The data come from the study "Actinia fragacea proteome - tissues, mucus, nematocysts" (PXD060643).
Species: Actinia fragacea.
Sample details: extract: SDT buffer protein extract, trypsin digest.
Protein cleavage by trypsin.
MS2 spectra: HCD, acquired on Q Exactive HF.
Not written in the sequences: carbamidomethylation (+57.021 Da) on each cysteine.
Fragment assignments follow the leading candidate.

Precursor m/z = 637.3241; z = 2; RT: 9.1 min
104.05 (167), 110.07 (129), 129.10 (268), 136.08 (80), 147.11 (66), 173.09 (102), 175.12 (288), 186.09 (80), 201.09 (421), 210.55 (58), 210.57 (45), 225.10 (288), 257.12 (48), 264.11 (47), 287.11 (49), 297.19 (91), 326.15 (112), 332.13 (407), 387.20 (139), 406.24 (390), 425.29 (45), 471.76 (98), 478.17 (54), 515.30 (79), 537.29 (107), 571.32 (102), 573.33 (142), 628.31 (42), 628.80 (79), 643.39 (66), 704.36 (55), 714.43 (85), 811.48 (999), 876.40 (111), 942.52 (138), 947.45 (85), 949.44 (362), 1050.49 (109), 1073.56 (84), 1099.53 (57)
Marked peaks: 104.05 = immonium M, 173.09 = a2, 175.12 = y1, 201.09 = b2, 297.19 = internal PAK, 332.13 = b3, 387.20 = y3, 406.24 = y7++, 425.29 = internal PAKK, 471.76 = y8++, 515.30 = y4, 537.29 = y9++, 628.31 = prec-H2O++, 643.39 = y5, 714.43 = y6, 811.48 = y7, 942.52 = y8, 1073.56 = y9, 1099.53 = b10
Sequence: AEMMPAKKPDR [0.99]
Share of listed intensity explained: 62%